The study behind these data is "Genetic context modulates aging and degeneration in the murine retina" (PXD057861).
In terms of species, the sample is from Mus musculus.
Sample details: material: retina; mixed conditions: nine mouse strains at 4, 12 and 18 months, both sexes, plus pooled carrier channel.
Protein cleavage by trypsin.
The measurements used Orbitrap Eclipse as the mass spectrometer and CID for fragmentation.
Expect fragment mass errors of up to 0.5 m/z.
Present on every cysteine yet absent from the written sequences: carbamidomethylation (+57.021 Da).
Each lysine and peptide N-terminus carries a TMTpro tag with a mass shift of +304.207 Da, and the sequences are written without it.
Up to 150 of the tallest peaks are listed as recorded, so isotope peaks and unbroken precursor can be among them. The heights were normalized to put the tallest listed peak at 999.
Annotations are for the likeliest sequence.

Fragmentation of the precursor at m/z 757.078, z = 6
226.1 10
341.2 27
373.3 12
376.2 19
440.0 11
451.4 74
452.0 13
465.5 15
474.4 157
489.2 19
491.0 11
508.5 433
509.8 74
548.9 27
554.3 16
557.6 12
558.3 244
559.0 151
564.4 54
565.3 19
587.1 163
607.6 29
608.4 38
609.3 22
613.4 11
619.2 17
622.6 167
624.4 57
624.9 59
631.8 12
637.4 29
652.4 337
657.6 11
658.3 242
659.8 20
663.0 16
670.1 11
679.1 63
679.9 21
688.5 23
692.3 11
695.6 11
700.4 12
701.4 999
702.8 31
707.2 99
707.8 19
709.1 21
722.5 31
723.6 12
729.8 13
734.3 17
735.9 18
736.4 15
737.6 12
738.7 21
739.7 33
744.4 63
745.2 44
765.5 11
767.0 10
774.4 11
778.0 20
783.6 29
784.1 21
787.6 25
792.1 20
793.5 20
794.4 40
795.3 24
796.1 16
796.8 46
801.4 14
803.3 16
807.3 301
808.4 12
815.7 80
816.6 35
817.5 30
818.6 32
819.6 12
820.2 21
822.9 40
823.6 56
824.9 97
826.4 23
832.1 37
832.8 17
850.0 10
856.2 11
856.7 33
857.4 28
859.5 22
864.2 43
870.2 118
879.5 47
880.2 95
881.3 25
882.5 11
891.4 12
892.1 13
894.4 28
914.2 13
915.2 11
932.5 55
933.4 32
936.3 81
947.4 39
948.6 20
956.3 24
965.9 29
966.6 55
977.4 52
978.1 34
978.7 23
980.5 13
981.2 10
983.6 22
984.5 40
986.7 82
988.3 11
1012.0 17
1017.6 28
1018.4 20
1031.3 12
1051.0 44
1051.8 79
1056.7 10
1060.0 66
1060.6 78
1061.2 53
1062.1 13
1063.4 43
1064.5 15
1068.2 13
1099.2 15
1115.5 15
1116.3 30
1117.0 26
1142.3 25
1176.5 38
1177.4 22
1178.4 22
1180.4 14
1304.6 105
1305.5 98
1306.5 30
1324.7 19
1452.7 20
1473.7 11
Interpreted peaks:
y1	451.4
y2	508.5
y4	722.5
y6	947.4
y6++	474.4
y8++	558.3
y9++	622.6
b11++	936.3
b12++	986.7
b17++	1304.6
y4 iso1	723.6
y6 iso1	948.6
Possible peptides:
#1 KLGDNTYPFLLTFPDYLPCSVMLQPAPQDVGK - 99%
Formula: C191[13C]21H329N41[15N]6O57S2; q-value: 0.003; From protein: S-arrestin (Sag, P20443); Protein positions: 111-142; Neutral mass: 4536.424 Da